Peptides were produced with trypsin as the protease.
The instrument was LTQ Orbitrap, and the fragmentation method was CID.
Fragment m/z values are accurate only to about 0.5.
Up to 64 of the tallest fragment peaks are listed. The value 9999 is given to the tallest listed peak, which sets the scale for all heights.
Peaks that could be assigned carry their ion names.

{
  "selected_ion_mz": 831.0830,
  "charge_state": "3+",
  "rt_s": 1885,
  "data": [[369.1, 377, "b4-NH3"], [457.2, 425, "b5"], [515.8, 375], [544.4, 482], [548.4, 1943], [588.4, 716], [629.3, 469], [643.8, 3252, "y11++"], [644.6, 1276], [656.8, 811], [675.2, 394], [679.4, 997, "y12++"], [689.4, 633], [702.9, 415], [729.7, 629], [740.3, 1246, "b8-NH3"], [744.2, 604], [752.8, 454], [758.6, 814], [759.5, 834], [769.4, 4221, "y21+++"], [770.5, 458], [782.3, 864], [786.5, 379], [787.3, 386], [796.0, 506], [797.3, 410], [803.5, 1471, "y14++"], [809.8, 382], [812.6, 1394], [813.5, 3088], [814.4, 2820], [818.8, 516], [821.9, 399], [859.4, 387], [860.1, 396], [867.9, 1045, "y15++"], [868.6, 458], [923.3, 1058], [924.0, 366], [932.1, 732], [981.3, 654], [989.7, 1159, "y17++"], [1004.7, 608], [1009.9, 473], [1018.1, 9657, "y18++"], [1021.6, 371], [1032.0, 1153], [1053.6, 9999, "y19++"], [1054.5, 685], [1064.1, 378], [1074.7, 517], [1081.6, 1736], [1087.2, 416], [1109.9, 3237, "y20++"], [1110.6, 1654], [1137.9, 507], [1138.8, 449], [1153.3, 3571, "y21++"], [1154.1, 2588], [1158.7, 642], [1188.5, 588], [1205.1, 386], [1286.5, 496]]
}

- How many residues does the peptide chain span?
  Residues: 23.

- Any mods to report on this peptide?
  Yes, this peptide has carbamidomethylation on C14.

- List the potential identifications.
  NASLAGNEEFTAPC(cam)SNIKVEIAR
Match confidence: firm

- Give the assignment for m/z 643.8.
  Peak m/z 643.8 -> y11++: the last 11 residues (PCSNIKVEIAR), charge 2+.